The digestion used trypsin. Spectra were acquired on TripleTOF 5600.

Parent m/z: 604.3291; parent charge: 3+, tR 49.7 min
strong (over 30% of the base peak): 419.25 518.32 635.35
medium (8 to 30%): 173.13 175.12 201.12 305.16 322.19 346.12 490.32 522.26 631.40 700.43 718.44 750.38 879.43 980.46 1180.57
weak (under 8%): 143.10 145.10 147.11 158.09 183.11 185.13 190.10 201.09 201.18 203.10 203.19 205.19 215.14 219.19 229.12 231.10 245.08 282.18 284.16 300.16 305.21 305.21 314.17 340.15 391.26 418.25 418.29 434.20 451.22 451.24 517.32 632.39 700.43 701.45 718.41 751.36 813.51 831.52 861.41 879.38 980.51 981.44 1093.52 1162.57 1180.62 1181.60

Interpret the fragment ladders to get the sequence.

Precursor record: m/z 604.3291 | charge 3+ | neutral mass 1809.965 Da.

y-ion ladder, read starting at the C-terminus, from H2O plus a proton (19.018):
y1 175.12: +156.10 = R
y2 322.19: +147.07 = F
y3 451.24: +129.05 = E
y4 522.26: +71.02 = A
y5 635.35: +113.09 = L/I
y6 750.38: +115.03 = D
y7 879.43: +129.05 = E
y8 980.46: +101.03 = T
y10 1180.57: +200.11 = maybe L/I + S, or T + V; order not shown
Remaining mass between the last y ion and MH+: 630.40 = a gap of unknown composition

b-ion ladder, read starting at the N-terminus, from a single proton (1.007):
b1 419.25: +418.24 = N with the terminal +304.21
b2 518.32: +99.07 = V
b3 631.40: +113.08 = L/I
b4 718.44: +87.04 = S
b5 831.52: +113.08 = L/I

Sequence matched: [+304.2054]-NVISLTEDLAEFR (theoretical mass 1809.978 Da). The masses do not tell L from I, so that choice is not read from the ladders.

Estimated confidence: 99%
Fragment matches:
m/z 419.25: b1+
m/z 518.32: b2+
m/z 635.35: y5+
m/z 490.32: a2+
m/z 322.19: y2+
m/z 750.38: y6+
m/z 980.46: y8+
m/z 522.26: y4+
m/z 175.12: y1+
m/z 879.43: y7+
m/z 631.40: b3+
m/z 1180.57: y10+
m/z 718.44: b4+
m/z 346.12: internal TED
m/z 305.16: y2-NH3+
m/z 201.12: internal IS
m/z 173.13: internal IS-CO
m/z 158.09: y1-NH3+
m/z 231.10: internal TE
m/z 391.26: a1+
m/z 229.12: internal DL
m/z 305.21: whole tag
m/z 451.24: y3+
m/z 203.10: internal TE-CO
m/z 201.09: internal AE
m/z 861.41: y7-H2O+
m/z 300.16: internal DLA
m/z 185.13: internal LA
m/z 245.08: internal ED
m/z 183.11: internal IS-H2O
m/z 813.51: b5-H2O+
m/z 1162.57: y10-H2O+
m/z 831.52: b5+
m/z 700.43: b4-H2O+
m/z 314.17: internal LAE
m/z 434.20: y3-NH3+
m/z 215.14: internal LT